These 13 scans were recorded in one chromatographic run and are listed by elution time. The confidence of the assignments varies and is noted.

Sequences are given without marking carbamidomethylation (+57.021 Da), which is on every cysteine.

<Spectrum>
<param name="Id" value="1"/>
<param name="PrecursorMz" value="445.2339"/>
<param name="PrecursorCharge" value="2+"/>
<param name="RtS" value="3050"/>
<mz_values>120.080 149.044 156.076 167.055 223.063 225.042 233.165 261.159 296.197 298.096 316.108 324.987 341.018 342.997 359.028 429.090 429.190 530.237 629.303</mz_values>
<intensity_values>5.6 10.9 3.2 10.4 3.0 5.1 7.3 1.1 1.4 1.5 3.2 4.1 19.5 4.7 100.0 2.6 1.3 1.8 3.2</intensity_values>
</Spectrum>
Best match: FIVTLCH (confidence 90%)
Formula: C41H64N10O10S
Matched intensity: 15%
Organism: Staphylococcus aureus
Neutral mass: 888.453 Da
Residues whose order the peaks leave open: F1-I2
Ions assigned: a2 at 233.165, imm F at 120.080, y2 at 316.108, y5 at 629.303, y1 at 156.076, y4 at 530.237, y2-H2O at 298.096, y3 at 429.190, b2 at 261.159

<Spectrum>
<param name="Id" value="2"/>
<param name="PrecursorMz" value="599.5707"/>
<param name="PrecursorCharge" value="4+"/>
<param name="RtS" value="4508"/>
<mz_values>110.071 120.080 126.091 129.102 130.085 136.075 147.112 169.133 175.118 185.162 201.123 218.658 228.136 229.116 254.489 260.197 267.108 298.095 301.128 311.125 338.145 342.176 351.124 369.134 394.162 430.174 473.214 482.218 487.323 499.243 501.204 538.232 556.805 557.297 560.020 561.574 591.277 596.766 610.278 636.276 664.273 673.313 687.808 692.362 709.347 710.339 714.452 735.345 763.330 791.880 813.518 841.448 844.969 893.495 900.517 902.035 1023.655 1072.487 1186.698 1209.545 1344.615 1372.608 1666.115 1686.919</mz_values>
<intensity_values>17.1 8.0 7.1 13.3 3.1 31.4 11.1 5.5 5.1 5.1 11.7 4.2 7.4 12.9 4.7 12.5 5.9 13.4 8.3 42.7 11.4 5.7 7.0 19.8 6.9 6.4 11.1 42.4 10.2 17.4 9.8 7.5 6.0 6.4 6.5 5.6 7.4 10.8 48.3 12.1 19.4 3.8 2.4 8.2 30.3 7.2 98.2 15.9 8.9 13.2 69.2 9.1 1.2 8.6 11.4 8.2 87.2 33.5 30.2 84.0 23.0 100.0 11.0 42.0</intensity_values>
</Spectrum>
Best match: HCALQVYAEHYPIVGK[Acetyl]NLLK (confidence 90%)
Formula: C110H171N29O29S
Matched intensity: 73%
Neutral mass: 2394.254 Da
Residues whose order the peaks leave open: H1-C2, Y7-E9, P12-I13, G15-K16, N17-L18
Ions assigned: b11 at 1372.608, y6 at 714.452, y9 at 1023.655, b10 at 1209.545, y7 at 813.518, b5 at 610.278, b4 at 482.218, y14 at 1686.919, b9 at 1072.487, imm Y at 136.075, b6 at 709.347, a11 at 1344.615, b3 at 369.134, imm H at 110.071, b2 at 298.095, y1-H2O at 129.102, b13++ at 791.880, y2 at 260.197, internal AEH at 338.145, y1 at 147.112, internal CALQ at 473.214, b10-NH3++ at 596.766, y4 at 487.323, y15++ at 893.495, internal HY at 301.128, internal QV at 228.136, imm K(ac)-NH3 at 126.091, b3-H2O at 351.124, internal EHY at 430.174, internal EH at 267.108, internal GK[Acetyl]N at 342.176, y1-NH3 at 130.085

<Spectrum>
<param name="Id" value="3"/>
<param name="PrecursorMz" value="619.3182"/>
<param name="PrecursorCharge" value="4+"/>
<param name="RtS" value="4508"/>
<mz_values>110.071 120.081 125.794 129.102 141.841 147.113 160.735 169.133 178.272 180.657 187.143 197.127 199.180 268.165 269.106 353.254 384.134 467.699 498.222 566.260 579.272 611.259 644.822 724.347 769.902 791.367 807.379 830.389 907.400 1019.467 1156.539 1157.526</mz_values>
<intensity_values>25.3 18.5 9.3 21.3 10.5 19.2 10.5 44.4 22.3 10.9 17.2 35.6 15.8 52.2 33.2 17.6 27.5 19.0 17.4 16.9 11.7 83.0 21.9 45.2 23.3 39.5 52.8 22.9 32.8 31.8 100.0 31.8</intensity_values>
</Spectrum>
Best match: MHDLNITIPVAIHLDHGSSFEK (confidence 90%)
Formula: C110H172N30O33S
Matched intensity: 68%
Organism: Staphylococcus aureus
Neutral mass: 2473.244 Da
Residues whose order the peaks leave open: M1-H2, L4-N5, T7-I12, L14-D15, H16-E21
Ions assigned: y10 at 1156.539, b5 at 611.259, b7-H2O at 807.379, internal PVA at 268.165, b6 at 724.347, internal PV-CO at 169.133, y7 at 791.367, internal PV at 197.127, b2 at 269.106, y9 at 1019.467, b3 at 384.134, imm H at 110.071, y1-H2O at 129.102, y1 at 147.113, imm F at 120.081, y5-H2O at 579.272

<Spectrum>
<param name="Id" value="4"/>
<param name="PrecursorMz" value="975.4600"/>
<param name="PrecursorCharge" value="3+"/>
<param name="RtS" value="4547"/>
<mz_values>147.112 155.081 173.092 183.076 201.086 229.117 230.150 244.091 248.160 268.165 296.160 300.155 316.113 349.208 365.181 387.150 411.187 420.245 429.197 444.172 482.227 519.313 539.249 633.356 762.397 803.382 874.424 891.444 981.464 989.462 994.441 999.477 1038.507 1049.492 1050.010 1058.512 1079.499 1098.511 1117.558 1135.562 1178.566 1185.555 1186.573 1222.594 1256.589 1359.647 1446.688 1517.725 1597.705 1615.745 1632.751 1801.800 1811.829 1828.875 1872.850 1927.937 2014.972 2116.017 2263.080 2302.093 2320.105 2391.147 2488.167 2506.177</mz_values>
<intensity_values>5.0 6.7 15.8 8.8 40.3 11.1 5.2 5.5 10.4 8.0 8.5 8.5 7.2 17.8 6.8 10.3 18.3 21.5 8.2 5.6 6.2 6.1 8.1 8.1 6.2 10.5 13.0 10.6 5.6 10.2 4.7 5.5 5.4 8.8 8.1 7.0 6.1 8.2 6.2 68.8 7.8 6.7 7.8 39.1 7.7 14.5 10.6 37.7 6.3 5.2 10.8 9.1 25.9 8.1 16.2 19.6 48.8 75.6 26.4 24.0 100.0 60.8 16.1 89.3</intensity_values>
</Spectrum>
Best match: no confident match
Neutral mass: 2923.358 Da

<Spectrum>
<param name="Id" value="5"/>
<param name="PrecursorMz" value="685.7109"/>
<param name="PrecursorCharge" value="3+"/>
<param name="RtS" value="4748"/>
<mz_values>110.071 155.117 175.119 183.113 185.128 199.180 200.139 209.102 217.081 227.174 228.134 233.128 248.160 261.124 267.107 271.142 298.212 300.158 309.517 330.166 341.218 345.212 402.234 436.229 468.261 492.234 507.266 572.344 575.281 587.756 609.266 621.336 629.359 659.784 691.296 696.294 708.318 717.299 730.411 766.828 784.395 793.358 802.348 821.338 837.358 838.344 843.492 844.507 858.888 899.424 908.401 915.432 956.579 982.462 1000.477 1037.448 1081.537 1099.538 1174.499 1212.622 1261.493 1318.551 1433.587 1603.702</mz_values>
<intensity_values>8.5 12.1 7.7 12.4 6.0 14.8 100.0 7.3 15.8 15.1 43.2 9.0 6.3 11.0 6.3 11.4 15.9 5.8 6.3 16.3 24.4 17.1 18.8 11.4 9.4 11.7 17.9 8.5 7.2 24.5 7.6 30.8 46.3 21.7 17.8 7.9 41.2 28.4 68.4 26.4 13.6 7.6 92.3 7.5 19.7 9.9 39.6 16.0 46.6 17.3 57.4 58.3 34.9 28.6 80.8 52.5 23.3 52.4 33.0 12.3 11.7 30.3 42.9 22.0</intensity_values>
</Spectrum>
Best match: HALEK[Acetyl]YDTVILTGGLGPTK (confidence 90%)
Formula: C93H151N23O29
Matched intensity: 35%
Neutral mass: 2054.111 Da
Residues whose order the peaks leave open: H1-A2, L3-K5, G14-L15, T18-K19
Ions assigned: b8 at 1000.477, y8 at 730.411, b9 at 1099.538, y7 at 629.359, internal GGL at 228.134, y9 at 843.492, y10 at 956.579, b5 at 621.336, b8-H2O at 982.462, b9-H2O at 1081.537, y4 at 402.234, b7 at 899.424, y3 at 345.212, b6 at 784.395, b10 at 1212.622, y6 at 572.344, imm H at 110.071, b2 at 209.102, y2 at 248.160

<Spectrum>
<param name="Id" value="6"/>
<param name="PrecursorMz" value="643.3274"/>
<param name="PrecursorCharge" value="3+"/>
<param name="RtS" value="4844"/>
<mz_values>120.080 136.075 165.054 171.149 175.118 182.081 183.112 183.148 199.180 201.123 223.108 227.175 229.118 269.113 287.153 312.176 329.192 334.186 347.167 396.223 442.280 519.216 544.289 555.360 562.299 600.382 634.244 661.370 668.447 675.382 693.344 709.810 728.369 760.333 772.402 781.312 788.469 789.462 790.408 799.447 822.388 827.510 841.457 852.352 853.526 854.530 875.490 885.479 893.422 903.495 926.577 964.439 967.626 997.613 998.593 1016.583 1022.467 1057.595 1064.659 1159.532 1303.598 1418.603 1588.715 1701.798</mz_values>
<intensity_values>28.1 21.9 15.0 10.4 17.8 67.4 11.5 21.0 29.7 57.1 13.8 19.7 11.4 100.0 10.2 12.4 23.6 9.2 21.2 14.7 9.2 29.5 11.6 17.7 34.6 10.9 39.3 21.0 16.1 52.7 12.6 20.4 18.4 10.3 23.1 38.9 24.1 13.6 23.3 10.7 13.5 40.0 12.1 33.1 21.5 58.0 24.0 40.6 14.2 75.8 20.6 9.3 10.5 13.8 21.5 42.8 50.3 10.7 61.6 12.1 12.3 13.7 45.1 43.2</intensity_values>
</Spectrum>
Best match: ILIAVDGSHEAEWAFNR (confidence 99%)
Formula: C87H130N24O26
Matched intensity: 20%
Organism: Staphylococcus aureus
Neutral mass: 1926.960 Da
Residues whose order the peaks leave open: A4-V5, G7-S8, W13-N16
Ions assigned: y8 at 1022.467, y14 at 1588.715, y15 at 1701.798, a2 at 199.180, imm F at 120.080, y12++ at 709.810, b2 at 227.175, y1 at 175.118, y7 at 893.422, y12 at 1418.603, y6 at 822.388, y5 at 693.344, y11 at 1303.598, y9 at 1159.532

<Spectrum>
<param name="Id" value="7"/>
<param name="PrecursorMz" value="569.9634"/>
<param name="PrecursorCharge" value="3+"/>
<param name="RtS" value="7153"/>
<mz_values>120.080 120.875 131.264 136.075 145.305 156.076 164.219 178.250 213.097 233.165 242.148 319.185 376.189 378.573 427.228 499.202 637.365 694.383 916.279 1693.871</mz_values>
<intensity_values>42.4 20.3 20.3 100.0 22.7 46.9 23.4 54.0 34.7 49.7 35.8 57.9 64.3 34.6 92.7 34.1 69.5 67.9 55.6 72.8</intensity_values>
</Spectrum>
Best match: FIDYLQAYGPIITGH (confidence 90%)
Formula: C82H118N18O22
Matched intensity: 66%
Neutral mass: 1706.868 Da
Residues whose order the peaks leave open: F1-D3, Y4-Y8, P10-I11, I12-T13
Ions assigned: imm Y at 136.075, y4 at 427.228, y6 at 637.365, y7 at 694.383, b3 at 376.189, y6++ at 319.185, a2 at 233.165, y1 at 156.076, imm F at 120.080, internal LQ at 242.148, y2 at 213.097

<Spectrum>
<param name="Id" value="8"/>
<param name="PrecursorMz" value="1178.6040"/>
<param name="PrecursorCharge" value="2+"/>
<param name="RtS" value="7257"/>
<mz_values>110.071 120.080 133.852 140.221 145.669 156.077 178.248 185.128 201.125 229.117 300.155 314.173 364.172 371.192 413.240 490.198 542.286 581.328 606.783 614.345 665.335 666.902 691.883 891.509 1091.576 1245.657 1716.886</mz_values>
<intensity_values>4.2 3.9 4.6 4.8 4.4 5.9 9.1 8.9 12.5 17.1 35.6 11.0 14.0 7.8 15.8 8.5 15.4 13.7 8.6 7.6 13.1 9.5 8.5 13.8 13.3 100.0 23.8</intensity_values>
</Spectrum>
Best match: DIALEVDQNIPAADLLSTIHAH (confidence 90%)
Formula: C103H166N28O35
Matched intensity: 73%
Neutral mass: 2355.193 Da
Residues whose order the peaks leave open: D1-I2, V6-I10, P11-D14, S17-I19, H20-A21
Ions assigned: y12 at 1245.657, b3 at 300.155, b2 at 229.117, b4 at 413.240, b5 at 542.286, y3 at 364.172, y8 at 891.509, internal PAADLL at 581.328, y6 at 665.335, a2 at 201.125, internal ALE at 314.173, internal IA at 185.128, internal AADL at 371.192, y1 at 156.077, imm H at 110.071

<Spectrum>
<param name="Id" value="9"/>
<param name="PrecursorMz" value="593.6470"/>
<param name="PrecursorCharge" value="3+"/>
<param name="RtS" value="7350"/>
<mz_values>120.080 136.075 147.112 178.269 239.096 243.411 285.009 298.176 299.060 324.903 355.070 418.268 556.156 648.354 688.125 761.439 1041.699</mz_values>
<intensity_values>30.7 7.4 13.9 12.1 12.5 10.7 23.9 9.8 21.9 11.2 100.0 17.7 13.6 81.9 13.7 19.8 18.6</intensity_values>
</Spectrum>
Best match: MPISELEAFLTEK[Acetyl]TK (confidence 35%)
Neutral mass: 1777.919 Da
Ions assigned: y5 at 648.354, imm F at 120.080, y6 at 761.439, y3 at 418.268, y1 at 147.112, internal PIS at 298.176

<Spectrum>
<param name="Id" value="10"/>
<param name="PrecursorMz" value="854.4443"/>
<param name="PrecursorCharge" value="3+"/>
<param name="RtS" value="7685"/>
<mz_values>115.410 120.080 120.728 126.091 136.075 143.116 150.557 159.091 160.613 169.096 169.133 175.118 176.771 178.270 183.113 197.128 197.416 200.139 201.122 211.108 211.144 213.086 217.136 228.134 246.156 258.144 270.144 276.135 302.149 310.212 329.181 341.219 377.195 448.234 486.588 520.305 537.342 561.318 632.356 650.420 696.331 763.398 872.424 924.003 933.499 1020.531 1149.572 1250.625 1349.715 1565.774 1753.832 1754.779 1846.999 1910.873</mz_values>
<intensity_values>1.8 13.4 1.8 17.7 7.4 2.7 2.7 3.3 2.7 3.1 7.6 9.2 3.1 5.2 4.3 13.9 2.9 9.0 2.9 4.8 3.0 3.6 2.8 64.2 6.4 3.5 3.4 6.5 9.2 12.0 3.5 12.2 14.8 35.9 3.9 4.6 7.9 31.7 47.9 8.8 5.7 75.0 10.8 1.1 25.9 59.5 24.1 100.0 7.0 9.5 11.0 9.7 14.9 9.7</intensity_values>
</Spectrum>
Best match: LNIPVISAGMDTVTESK[Acetyl]MAIAMAR (confidence 90%)
Formula: C109H189N29O35S3
Matched intensity: 82%
Organism: Staphylococcus aureus
Neutral mass: 2560.311 Da
Residues whose order the peaks leave open: L1-N2, P4-V5, S7-A8, G9-M10, D11-V13
Ions assigned: y11 at 1250.625, y7 at 763.398, b2 at 228.134, y9 at 1020.531, y6 at 632.356, y4 at 448.234, y5 at 561.318, y8 at 933.499, y10 at 1149.572, imm K(ac)-NH3 at 126.091, y3 at 377.195, internal PV at 197.128, b3 at 341.219, internal IPV at 310.212, y16 at 1753.832, y14 at 1565.774, y1 at 175.118, a2 at 200.139, b6 at 650.420, b5 at 537.342, internal PV-CO at 169.133, y2 at 246.156, b2-NH3 at 211.108, b5-NH3 at 520.305, internal IS-H2O at 183.113, internal SK[Acetyl] at 258.144, internal ISAG at 329.181, internal IP at 211.144, internal IS at 201.122

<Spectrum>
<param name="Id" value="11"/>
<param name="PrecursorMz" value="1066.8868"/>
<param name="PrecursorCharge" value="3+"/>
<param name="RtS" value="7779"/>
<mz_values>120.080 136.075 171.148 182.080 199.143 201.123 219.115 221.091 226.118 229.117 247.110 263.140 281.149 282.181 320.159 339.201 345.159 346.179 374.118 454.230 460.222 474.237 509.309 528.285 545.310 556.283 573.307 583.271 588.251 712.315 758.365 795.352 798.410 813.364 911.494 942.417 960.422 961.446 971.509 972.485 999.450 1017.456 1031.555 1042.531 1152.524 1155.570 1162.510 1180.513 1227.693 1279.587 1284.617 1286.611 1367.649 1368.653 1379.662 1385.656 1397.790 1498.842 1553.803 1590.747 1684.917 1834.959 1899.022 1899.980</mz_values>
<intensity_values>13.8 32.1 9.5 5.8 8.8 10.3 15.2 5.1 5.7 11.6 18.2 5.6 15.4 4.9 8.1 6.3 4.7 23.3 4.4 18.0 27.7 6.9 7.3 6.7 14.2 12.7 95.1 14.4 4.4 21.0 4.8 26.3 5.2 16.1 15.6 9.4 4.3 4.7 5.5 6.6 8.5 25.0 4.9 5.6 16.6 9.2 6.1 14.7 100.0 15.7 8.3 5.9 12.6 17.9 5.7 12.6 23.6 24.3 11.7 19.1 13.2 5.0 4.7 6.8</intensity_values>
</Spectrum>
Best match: no confident match
Neutral mass: 3197.639 Da

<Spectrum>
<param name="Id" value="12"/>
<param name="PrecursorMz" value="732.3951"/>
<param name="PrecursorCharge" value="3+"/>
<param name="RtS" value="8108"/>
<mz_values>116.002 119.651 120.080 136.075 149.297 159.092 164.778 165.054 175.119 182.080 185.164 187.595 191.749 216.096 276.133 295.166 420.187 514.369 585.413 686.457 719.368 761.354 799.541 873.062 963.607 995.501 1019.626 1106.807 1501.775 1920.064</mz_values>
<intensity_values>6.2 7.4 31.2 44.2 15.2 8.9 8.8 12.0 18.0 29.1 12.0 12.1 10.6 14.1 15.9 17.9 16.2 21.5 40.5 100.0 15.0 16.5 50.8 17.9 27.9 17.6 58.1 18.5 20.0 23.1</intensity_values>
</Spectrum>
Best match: NTFGIWGDGNLGYITAILLR via the M+1 peak (confidence 90%)
Formula: C102H156N26O28
Matched intensity: 57%
Neutral mass: 2194.163 Da (M+1 peak)
Residues whose order the peaks leave open: N1-T2, F3-G4, I5-L11, G12-Y13
Ions assigned: y6 at 686.457, y9 at 1019.626, y7 at 799.541, imm Y at 136.075, y5 at 585.413, imm F at 120.080, y4 at 514.369, y1 at 175.119, b4 at 420.187, b2 at 216.096, imm W at 159.092

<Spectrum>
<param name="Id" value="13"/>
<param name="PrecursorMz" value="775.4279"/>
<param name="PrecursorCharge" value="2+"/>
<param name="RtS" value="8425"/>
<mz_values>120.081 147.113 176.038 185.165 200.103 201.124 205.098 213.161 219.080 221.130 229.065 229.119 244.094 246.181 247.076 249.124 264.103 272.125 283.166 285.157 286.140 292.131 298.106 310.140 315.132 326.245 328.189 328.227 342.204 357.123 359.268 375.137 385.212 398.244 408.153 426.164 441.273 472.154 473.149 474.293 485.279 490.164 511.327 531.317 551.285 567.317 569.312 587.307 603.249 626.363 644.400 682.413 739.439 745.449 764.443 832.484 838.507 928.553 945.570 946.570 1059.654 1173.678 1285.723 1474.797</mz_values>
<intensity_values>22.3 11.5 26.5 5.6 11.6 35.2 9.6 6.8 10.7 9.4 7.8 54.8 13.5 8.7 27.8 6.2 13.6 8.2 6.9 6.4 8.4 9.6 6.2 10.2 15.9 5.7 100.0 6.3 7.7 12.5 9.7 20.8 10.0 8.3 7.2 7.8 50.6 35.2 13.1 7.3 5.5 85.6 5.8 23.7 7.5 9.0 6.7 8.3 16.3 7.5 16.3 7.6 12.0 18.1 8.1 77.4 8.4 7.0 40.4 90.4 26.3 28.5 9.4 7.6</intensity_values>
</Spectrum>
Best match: DIVLIGAGVLSTTFGS (confidence 85%)
Formula: C70H116N16O23
Matched intensity: 27%
Organism: Staphylococcus aureus
Neutral mass: 1548.841 Da
Residues whose order the peaks leave open: D1-I2, I5-A7, L10-T13, F14-S16
Ions assigned: b3 at 328.189, b2 at 229.119, b4 at 441.273, a2 at 201.124, imm F at 120.081, b8 at 739.439, y3 at 310.140, y3-H2O at 292.131, b9 at 838.507, b7 at 682.413, internal GAGV at 285.157, internal IVL at 326.245

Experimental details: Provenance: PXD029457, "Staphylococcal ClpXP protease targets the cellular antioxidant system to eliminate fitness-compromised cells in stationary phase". In terms of species, the sample is from Staphylococcus aureus. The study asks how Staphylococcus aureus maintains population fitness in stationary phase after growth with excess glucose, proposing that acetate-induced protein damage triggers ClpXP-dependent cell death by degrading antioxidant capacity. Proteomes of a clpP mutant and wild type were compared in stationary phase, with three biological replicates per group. Protease: trypsin. Instrument for these spectra: Orbitrap Fusion Lumos.